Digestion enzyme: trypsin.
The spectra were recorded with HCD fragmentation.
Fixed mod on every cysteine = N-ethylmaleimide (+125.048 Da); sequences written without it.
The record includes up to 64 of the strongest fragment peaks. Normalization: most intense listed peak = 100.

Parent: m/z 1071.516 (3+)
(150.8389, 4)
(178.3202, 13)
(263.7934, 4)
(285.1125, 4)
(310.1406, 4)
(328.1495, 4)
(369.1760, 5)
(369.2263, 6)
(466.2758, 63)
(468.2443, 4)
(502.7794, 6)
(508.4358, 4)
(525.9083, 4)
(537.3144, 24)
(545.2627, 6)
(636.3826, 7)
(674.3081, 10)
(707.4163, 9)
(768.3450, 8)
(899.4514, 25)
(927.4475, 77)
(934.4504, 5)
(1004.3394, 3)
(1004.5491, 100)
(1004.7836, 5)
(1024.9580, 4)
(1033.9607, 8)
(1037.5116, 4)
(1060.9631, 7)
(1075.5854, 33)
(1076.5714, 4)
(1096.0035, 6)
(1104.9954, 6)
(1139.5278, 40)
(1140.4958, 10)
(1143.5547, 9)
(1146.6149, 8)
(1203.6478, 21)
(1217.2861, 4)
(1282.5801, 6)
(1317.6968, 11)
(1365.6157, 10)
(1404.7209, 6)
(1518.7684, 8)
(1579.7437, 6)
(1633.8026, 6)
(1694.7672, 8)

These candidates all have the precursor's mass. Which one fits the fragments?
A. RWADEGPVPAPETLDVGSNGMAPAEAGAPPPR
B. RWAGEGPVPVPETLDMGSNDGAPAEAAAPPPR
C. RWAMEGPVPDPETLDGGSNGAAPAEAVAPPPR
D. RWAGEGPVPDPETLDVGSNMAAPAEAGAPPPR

The answer is C.

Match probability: 99%
Marked peaks:
m/z 310.1406: int PDP
m/z 328.1495: int PET
m/z 369.1760: int APAE
m/z 369.2263: y3
m/z 466.2758: y4
m/z 468.2443: int PAEAV
m/z 502.7794: y10++
m/z 537.3144: y5
m/z 545.2627: b4
m/z 636.3826: y6
m/z 674.3081: b5
m/z 707.4163: y7
m/z 899.4514: a8
m/z 927.4475: b8
m/z 1004.5491: y10
m/z 1024.9580: b20-H2O++
m/z 1033.9607: b20++
m/z 1037.5116: y22++
m/z 1060.9631: b21-NH3++
m/z 1075.5854: y11
m/z 1096.0035: b22-H2O++
m/z 1104.9954: b22++
m/z 1139.5278: b10
m/z 1143.5547: y24++
m/z 1146.6149: y12
m/z 1203.6478: y13
m/z 1317.6968: y14
m/z 1365.6157: b12
m/z 1404.7209: y15
m/z 1518.7684: y17
m/z 1579.7437: b14
m/z 1633.8026: y18
m/z 1694.7672: b15